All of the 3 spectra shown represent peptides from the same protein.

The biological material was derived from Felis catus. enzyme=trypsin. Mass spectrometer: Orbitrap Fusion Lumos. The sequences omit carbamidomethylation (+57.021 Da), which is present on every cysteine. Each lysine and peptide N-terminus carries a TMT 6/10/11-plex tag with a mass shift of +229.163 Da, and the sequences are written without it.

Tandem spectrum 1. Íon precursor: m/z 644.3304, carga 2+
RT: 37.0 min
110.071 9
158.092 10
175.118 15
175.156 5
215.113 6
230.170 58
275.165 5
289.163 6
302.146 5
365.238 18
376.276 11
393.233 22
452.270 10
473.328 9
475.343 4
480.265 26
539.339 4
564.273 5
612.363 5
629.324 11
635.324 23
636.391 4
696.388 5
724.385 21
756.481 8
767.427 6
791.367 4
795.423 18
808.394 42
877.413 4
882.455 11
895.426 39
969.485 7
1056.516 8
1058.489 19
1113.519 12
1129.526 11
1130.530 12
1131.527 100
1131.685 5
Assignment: YSPFASSSGR, 99%
Fragment annotation: 175.118 = y1; 564.273 = y6; 808.394 = y8; 895.426 = y9; 393.233 = b1; 480.265 = b2; 724.385 = b4; 795.423 = b5; 882.455 = b6; 969.485 = b7; 1056.516 = b8; 158.092 = y1-NH3; 215.113 = y2-NH3; 302.146 = y3-NH3; 791.367 = y8-NH3; 877.413 = y9-H2O; 365.238 = a1; 452.270 = a2; 696.388 = a4; 767.427 = a5; 635.324 = parent-H2O 2+; 230.170 = whole tag

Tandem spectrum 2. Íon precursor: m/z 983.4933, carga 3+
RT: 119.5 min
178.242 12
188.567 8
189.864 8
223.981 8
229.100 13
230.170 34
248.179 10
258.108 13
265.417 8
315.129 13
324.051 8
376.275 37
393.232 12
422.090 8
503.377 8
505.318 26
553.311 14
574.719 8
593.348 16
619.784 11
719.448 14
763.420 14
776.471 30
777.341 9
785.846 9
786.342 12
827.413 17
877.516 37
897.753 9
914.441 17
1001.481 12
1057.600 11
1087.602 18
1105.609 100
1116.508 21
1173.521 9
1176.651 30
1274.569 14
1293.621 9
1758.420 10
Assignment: YLSSM(ox)SSDGTQEGAIAPMTGTIEK, 99%
Fragment annotation: 376.275 = y1; 505.318 = y2; 719.448 = y4; 776.471 = y5; 877.516 = y6; 1105.609 = y8; 553.311 = y8 2+; 1176.651 = y9; 393.232 = b1; 593.348 = b3; 827.413 = b5; 914.441 = b6; 1001.481 = b7; 1116.508 = b8; 1173.521 = b9; 1274.569 = b10; 1087.602 = y8-H2O; 763.420 = b5-CH4SO; 229.100 = internal PM; 258.108 = internal QE; 315.129 = internal QEG; 230.170 = whole tag

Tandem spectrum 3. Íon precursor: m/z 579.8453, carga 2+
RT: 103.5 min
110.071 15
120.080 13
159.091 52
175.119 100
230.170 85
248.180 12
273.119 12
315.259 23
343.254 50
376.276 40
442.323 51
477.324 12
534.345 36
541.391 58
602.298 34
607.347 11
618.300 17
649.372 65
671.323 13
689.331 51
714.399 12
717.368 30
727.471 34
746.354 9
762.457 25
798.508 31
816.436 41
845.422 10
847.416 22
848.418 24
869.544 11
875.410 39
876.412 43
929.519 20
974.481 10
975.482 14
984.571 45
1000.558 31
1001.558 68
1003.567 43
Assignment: LVVWAADR, 99%
Fragment annotation: 175.119 = y1; 618.300 = y5; 717.368 = y6; 816.436 = y7; 343.254 = b1; 442.323 = b2; 541.391 = b3; 727.471 = b4; 798.508 = b5; 869.544 = b6; 984.571 = b7; 273.119 = y2-NH3; 315.259 = a1; 159.091 = imm(W); 230.170 = whole tag

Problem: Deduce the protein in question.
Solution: Methylcrotonoyl-CoA carboxylase 1 (MCCC1, A0ABI7YYC7).

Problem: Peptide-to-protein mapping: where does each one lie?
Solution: LVVWAADR (437-444), YSPFASSSGR (534-543), YLSSMSSDGTQEGAIAPMTGTIEK (636-659).

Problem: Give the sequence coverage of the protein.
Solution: Residue count: 42 covered of 725 total (6%).